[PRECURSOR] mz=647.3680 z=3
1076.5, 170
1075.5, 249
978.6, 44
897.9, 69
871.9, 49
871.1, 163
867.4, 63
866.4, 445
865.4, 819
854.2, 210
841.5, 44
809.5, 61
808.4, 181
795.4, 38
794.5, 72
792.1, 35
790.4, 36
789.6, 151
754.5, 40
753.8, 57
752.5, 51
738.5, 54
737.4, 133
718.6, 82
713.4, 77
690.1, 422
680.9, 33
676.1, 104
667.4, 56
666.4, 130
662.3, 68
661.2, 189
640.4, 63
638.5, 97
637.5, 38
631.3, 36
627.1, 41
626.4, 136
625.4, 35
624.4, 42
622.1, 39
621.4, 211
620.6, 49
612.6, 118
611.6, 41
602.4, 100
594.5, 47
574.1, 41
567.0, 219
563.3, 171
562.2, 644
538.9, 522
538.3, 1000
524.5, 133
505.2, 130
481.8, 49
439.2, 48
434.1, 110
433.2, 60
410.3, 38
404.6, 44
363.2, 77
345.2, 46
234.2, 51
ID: AKPDLIVGAPIGFVGAAESK
Match confidence: 0.99
PTMs: none
Calculated mass: 1939.0779 Da
Error: +2.2 ppm
Explained intensity: 68%
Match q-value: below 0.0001
Neutral mass: 1939.082 Da
Order taken from the database: A1-K2, P3-I6, A9-P10, I11-G12, S19-K20
Annotation:
538.3: y_11++ or b_11++
865.4: y_9 or b_9
562.2: y_6
690.1: b_14++
1075.5: y_11 or b_11
567.0: b_12++
621.4: b_6-NH3
854.2: b_18++
661.2: y_7
808.4: y_8
563.3: y_6 M+1
871.1: y_18++
789.6: b_17++
737.4: b_7
505.2: y_5
434.1: y_4
602.4: y_13++
638.5: b_6
718.6: b_15++
363.2: y_3
794.5: b_8
662.3: y_7 M+1
640.4: b_13++
809.5: y_8 M+1
753.8: b_16++
738.5: b_7 M+1
234.2: y_2
481.8: b_10++
345.2: y_3-H2O
404.6: y_8++
978.6: y_10
795.4: b_8 M+1

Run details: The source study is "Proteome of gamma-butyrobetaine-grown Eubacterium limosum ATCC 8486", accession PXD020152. The specimen is from Eubacterium limosum. Digestion: trypsin. Analysis was carried out on Orbitrap Fusion. Expect fragment mass errors of up to 0.5 m/z.